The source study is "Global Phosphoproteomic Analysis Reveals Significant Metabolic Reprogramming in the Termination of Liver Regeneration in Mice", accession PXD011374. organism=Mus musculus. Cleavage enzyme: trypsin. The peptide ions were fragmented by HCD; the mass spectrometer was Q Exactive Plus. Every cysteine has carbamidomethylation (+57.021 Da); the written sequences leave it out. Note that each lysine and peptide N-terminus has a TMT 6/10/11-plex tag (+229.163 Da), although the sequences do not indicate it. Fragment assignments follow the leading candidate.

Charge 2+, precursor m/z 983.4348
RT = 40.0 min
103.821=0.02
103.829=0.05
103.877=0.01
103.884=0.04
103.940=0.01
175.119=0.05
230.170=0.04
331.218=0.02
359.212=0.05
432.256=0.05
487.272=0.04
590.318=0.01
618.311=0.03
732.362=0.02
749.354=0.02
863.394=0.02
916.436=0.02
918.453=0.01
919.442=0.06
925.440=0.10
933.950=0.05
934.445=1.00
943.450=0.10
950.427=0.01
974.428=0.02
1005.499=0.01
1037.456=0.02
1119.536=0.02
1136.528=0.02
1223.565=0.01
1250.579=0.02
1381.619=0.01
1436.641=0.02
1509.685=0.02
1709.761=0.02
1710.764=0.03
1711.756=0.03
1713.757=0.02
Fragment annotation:
175.119	y1
432.256	y4
359.212	b1
487.272	b2
618.311	b3
749.354	b4
863.394	b5
950.427	b6
1037.456	b7
1136.528	b8
1223.565	b9
732.362	y8-H3PO4
1005.499	y11-H3PO4
1119.536	y12-H3PO4
1250.579	y13-H3PO4
1381.619	y14-H3PO4
1509.685	y15-H3PO4
1436.641	b12-H3PO4
331.218	a1
590.318	a3
934.445	prec-H3PO4++
974.428	prec-H2O++
230.170	tag ion
Best hit: EQMMNSSVSSGS(+79.97)GSLR
Assignment confidence: toss-up, 50%
Other possibilities: EQMMNSSVSS(+79.97)GSGSLR [toss-up, 40%]; EQMMNSSVS(+79.97)SGSGSLR [long shot, 5%]
Protein: Disks large homolog 1 (Dlg1, Q811D0)
Observed mass: 1964.855 Da